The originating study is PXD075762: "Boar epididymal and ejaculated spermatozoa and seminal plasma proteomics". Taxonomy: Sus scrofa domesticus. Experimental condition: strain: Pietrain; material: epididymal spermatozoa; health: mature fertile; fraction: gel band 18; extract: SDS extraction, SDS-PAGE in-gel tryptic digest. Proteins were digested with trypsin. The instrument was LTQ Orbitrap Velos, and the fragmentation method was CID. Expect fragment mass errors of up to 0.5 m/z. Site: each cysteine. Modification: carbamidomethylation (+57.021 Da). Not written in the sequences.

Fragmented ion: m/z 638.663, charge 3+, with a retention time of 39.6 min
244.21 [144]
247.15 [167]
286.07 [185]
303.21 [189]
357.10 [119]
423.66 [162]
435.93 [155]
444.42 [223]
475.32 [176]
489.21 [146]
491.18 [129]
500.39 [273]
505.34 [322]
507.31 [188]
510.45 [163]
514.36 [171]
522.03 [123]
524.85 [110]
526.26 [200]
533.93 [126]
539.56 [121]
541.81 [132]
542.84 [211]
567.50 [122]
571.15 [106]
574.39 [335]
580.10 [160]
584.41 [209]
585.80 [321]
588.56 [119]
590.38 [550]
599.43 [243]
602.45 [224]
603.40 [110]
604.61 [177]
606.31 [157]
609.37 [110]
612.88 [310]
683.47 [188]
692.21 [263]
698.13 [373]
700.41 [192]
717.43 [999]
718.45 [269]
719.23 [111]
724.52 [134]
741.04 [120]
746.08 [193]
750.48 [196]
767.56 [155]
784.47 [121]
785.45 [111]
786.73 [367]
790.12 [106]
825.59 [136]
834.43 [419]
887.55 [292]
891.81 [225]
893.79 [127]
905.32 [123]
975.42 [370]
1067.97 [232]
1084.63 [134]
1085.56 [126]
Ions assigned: 247.15 = y2, 602.45 = y5, 717.43 = y6, 887.55 = y8, 574.39 = y10^2, 786.73 = y14^2, 893.79 = y16^2, 767.56 = b8, 514.36 = b10^2, 1084.63 = b11, 542.84 = b11^2, 599.43 = b12^2, 834.43 = b16^2, 891.81 = b17^2, 584.41 = y5-H2O, 700.41 = y6-NH3, 505.34 = b10-H2O^2, 444.42 = b5 or y8^2, 590.38 = b12-H2O^2 or y16-H2O^3, 603.40 = y5 iso1, 718.45 = y6 iso1
What it could be:
- AGTITSHVPYGIN[+0.9840]QKVNN (confidence 35%)
- AGTITSHVPYGINQ[+0.9840]KVNN (confidence 25%)
- AGTITSHVPYGINQKVN[+0.9840]N (confidence 25%)
Localization is not certain.